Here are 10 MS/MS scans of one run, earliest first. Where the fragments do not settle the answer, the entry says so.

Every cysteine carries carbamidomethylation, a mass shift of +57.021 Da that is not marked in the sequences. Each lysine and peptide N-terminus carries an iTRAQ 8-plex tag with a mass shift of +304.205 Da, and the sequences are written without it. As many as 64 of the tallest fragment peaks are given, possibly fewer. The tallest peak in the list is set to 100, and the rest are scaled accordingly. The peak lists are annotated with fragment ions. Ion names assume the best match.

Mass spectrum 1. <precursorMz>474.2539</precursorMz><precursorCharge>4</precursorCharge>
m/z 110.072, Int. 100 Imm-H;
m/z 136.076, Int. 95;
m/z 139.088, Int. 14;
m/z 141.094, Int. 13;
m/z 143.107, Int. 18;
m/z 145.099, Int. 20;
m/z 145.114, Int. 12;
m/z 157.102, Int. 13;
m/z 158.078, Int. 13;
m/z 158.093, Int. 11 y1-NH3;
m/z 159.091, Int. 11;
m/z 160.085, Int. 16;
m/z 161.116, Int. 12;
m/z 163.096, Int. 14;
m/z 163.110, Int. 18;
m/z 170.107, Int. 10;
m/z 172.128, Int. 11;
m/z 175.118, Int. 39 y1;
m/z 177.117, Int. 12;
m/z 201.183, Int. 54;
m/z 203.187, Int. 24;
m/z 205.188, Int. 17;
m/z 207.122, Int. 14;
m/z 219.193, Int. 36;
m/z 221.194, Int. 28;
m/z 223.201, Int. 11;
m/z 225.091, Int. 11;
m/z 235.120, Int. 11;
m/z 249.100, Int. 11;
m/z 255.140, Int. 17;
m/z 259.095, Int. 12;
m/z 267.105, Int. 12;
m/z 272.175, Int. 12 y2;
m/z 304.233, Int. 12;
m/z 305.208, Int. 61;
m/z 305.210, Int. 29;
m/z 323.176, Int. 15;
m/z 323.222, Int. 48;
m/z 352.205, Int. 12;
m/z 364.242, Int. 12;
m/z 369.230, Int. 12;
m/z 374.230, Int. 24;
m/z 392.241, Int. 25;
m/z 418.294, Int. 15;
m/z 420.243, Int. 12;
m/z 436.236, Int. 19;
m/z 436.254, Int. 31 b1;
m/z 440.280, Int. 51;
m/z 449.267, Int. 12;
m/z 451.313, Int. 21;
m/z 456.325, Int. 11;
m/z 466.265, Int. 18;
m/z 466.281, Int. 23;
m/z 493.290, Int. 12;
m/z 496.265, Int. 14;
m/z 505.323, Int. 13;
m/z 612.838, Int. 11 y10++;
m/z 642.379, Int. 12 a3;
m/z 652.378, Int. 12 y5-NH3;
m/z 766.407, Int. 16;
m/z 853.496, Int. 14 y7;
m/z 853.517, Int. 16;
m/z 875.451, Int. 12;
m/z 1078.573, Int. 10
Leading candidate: MPHEELPSLQRPR
Confidence: 35%

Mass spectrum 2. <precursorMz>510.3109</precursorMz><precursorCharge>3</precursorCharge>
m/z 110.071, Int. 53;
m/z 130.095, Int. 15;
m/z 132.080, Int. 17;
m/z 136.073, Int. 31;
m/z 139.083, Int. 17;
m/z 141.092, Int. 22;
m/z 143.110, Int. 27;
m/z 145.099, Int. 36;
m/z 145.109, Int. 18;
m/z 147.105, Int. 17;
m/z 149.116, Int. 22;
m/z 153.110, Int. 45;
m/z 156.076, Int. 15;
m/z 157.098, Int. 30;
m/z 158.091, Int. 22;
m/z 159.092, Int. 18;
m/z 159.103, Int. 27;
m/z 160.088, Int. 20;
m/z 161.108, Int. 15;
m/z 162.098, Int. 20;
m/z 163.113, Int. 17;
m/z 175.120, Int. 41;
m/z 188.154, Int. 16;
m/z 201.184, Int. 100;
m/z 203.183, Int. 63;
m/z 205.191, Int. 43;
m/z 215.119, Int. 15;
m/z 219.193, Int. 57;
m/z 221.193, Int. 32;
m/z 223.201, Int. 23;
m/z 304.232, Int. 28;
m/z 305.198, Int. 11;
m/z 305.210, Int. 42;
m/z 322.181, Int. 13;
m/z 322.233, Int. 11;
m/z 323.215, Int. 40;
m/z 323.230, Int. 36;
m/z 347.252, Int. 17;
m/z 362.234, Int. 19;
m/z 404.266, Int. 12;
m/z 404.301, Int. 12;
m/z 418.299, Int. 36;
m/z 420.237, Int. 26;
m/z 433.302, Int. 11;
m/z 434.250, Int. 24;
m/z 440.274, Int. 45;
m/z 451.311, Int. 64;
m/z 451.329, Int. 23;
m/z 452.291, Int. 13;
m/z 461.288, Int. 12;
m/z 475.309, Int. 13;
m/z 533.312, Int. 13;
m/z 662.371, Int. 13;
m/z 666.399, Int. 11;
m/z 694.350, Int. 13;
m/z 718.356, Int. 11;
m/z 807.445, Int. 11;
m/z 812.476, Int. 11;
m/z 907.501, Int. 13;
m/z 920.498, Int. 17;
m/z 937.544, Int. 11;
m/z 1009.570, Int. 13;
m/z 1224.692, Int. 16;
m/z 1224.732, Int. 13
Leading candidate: no confident match

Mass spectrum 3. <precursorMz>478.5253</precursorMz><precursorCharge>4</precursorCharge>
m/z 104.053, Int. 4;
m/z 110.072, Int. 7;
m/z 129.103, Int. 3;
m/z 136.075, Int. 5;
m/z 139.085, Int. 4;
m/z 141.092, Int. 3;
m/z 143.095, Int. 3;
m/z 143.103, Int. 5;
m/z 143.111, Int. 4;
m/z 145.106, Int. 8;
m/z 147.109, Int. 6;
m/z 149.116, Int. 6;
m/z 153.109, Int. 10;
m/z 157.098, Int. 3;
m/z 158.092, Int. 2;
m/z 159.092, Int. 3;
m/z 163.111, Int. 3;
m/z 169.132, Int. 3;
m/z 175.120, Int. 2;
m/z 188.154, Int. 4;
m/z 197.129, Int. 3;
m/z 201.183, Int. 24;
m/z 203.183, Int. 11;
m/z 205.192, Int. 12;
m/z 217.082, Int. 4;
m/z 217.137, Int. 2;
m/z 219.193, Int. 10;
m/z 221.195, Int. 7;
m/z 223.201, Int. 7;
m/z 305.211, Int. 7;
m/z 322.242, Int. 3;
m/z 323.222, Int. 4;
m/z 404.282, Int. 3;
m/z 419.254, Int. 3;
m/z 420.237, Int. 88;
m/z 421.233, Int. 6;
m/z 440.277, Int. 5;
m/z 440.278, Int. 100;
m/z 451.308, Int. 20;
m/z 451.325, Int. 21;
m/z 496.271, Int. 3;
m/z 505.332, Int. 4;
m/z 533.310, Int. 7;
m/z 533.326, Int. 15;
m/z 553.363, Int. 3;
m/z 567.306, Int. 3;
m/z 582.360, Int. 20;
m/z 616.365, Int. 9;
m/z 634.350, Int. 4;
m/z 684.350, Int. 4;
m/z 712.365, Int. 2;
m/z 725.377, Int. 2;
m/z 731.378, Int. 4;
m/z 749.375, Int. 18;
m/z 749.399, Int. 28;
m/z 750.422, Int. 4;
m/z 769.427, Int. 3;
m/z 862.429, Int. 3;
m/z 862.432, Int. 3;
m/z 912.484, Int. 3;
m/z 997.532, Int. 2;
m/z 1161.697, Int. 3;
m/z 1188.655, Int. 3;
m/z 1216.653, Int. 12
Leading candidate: no peptide assigned

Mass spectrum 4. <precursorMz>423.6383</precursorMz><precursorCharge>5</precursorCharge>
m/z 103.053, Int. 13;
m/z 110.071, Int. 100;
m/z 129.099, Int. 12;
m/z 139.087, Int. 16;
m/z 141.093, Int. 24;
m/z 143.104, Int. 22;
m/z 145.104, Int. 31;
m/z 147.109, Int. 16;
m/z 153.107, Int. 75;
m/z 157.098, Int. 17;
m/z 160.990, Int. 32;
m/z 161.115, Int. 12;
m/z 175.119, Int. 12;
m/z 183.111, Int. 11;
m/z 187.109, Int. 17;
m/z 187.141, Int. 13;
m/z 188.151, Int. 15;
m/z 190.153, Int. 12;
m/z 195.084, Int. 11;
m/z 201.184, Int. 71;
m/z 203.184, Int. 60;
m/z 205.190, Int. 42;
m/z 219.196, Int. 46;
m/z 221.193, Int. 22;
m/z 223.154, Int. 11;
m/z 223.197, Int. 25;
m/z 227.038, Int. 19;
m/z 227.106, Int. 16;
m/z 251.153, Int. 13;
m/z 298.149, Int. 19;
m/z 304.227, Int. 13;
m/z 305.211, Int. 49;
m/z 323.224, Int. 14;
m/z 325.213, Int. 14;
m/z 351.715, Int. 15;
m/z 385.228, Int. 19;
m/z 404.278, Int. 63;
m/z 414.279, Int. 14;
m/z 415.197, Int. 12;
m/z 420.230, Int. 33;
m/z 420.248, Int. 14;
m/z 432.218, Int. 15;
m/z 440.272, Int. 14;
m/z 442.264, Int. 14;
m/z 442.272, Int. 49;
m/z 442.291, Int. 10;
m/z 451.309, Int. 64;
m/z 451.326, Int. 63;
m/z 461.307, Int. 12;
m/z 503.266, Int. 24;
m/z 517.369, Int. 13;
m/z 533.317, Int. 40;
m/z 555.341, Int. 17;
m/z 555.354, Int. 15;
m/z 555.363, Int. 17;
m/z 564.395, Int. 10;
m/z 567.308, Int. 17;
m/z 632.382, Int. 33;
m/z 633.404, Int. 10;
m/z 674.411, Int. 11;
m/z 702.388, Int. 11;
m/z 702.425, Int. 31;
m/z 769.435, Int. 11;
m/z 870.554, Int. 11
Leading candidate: unidentified

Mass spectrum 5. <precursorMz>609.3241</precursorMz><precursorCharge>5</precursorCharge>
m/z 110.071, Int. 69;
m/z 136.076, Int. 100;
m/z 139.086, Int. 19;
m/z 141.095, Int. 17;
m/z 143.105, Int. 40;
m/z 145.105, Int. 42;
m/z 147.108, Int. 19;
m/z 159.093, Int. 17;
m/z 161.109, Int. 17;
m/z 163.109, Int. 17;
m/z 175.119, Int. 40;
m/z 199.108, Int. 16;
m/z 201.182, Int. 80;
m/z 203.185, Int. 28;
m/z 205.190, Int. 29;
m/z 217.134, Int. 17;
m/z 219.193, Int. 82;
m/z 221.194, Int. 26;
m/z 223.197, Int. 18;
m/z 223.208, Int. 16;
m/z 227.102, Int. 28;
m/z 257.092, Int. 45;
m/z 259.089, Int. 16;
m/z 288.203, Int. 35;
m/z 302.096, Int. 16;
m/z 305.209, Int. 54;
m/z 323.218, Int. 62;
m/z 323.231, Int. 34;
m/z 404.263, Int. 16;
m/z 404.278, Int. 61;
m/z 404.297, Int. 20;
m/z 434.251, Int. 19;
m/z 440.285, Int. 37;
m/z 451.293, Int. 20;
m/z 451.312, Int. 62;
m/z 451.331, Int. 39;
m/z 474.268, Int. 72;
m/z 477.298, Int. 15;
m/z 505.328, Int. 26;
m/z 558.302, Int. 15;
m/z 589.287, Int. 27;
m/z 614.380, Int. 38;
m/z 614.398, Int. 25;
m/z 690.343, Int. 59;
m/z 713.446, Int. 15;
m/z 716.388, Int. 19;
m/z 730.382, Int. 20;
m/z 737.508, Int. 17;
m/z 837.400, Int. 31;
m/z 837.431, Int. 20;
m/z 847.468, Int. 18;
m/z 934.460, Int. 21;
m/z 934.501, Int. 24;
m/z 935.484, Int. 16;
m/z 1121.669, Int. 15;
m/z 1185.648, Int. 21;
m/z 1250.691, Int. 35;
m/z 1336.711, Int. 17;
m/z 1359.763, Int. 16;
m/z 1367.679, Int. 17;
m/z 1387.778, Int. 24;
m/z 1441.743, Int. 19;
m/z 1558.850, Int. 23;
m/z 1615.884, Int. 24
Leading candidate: no confident match

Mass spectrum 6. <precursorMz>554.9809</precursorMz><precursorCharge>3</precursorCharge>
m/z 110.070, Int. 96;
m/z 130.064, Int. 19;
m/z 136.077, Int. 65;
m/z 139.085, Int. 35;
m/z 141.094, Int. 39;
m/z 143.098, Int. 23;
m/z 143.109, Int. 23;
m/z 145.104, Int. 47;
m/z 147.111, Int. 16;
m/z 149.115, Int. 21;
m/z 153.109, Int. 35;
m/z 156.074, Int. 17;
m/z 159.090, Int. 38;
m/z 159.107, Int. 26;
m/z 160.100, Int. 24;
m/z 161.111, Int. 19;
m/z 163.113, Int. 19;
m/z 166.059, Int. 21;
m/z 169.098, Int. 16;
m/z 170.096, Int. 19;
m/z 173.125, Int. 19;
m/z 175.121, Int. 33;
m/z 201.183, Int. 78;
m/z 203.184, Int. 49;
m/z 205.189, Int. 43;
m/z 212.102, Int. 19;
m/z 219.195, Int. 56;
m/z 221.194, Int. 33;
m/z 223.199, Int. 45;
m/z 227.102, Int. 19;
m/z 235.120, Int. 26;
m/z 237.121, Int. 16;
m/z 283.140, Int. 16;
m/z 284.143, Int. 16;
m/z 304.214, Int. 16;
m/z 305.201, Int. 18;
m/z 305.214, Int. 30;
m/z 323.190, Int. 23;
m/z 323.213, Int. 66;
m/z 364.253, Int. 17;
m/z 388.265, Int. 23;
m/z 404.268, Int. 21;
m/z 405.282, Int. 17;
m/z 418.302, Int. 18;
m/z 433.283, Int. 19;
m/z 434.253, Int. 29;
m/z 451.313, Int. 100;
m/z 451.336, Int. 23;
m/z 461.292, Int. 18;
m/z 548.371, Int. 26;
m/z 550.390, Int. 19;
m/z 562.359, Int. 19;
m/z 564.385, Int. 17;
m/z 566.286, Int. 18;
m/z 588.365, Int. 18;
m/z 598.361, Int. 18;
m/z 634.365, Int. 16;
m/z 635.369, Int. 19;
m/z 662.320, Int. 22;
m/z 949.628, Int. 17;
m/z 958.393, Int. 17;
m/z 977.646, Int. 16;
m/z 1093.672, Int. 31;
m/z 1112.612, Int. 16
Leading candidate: none found

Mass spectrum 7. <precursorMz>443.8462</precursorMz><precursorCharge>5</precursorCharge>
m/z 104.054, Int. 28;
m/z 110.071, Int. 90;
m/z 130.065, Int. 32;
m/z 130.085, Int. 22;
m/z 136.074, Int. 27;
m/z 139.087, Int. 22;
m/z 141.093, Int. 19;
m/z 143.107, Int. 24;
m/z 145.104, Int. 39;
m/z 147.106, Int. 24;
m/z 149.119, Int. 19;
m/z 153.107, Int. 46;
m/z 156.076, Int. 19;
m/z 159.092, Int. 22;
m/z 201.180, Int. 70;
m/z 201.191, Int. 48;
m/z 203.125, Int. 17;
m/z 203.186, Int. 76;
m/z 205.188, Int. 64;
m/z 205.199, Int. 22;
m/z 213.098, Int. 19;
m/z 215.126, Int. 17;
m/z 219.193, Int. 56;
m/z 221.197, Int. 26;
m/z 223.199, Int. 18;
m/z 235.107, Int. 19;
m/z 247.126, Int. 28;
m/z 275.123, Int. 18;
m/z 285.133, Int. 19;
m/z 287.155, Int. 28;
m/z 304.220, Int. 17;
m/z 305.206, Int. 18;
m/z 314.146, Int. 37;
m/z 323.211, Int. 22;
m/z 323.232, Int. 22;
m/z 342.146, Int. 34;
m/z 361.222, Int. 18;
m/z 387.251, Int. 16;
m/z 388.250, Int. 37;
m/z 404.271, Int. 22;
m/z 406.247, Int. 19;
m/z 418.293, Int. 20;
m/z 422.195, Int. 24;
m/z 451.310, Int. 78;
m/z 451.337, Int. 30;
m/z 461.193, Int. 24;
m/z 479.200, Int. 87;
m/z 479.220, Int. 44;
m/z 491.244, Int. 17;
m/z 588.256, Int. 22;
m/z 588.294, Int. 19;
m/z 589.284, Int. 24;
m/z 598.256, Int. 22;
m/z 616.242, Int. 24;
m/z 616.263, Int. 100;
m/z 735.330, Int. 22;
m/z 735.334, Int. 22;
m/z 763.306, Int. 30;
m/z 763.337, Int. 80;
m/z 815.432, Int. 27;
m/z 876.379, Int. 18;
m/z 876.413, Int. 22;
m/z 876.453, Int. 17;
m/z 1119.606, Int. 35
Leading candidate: unassigned

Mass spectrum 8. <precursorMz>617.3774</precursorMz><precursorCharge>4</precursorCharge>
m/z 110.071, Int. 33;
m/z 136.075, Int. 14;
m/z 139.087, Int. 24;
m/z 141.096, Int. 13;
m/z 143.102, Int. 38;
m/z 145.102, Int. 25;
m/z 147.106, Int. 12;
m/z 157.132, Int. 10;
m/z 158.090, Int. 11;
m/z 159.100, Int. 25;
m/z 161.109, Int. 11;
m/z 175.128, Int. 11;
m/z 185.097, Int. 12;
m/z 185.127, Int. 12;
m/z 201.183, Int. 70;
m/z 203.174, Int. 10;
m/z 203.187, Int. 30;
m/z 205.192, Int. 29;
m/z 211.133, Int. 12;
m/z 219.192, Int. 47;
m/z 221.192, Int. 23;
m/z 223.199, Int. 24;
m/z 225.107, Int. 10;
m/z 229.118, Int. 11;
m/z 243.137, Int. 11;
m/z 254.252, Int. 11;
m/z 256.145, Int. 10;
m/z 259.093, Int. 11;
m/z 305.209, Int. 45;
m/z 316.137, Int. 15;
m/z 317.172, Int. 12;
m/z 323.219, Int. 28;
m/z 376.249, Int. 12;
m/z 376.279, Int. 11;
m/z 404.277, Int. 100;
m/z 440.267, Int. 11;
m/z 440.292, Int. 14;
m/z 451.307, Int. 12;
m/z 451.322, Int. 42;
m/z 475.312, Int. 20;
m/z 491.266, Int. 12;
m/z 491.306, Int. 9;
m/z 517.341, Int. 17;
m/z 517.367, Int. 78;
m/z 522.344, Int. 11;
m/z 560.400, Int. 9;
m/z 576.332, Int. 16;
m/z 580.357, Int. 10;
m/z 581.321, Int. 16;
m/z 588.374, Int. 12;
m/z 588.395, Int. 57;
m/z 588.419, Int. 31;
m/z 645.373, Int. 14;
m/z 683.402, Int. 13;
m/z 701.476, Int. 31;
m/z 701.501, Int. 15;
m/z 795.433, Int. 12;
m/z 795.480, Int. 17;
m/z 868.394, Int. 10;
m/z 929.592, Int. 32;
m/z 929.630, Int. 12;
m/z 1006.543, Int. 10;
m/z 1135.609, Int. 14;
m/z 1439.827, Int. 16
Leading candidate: unassigned

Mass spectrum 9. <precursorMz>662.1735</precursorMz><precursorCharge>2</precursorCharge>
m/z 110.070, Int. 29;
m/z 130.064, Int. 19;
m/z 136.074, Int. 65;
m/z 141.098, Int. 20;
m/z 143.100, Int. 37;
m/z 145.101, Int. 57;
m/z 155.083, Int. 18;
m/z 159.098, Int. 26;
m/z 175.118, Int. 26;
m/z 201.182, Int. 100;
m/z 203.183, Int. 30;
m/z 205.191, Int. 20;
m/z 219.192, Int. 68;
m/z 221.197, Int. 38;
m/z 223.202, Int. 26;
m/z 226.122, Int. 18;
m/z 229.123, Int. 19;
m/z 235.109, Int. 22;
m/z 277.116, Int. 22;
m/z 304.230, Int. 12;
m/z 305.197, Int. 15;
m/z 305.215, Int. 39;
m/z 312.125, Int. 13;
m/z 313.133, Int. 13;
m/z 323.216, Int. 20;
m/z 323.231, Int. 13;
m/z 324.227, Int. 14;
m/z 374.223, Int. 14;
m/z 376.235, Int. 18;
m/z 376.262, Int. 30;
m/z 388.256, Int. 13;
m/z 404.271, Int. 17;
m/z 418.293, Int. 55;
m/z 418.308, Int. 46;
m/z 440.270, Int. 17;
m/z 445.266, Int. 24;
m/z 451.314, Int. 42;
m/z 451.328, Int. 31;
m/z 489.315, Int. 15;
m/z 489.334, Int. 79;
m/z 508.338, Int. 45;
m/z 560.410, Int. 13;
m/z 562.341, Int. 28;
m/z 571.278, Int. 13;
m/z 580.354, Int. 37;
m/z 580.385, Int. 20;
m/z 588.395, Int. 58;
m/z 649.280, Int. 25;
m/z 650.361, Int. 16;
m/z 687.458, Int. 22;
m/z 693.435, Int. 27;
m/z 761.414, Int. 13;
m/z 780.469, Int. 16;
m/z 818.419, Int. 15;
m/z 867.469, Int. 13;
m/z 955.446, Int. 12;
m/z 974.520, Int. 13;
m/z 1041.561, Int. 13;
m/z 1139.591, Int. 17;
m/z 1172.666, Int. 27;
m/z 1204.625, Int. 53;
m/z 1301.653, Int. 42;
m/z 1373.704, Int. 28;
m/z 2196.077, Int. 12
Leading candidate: unknown

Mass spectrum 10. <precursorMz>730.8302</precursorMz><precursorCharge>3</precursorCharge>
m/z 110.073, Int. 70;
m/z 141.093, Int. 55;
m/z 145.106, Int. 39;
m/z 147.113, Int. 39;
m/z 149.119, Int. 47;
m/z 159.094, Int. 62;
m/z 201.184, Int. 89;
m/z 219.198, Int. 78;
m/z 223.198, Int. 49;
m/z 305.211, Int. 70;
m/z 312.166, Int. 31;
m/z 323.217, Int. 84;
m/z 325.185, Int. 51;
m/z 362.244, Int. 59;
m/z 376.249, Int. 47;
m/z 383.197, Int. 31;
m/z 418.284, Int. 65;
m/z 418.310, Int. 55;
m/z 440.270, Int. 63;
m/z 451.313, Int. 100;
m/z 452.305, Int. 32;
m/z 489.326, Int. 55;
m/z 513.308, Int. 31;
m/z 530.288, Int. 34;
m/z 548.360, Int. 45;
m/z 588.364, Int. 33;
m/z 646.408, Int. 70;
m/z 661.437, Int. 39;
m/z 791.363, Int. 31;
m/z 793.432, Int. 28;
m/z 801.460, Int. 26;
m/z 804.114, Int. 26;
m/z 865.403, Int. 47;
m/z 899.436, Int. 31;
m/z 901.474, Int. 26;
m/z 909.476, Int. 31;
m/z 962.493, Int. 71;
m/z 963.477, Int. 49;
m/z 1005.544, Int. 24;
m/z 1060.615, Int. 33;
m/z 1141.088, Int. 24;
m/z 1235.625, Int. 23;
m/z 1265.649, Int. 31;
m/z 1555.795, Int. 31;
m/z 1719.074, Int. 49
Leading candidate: unidentified

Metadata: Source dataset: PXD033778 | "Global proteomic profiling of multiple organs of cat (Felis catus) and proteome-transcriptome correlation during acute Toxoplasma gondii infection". Material from Felis catus was analysed. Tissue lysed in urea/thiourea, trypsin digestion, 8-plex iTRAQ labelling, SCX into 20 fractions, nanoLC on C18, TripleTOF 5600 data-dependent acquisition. Proteins were subjected to digestion with trypsin. Acquisition instrument: TripleTOF 5600.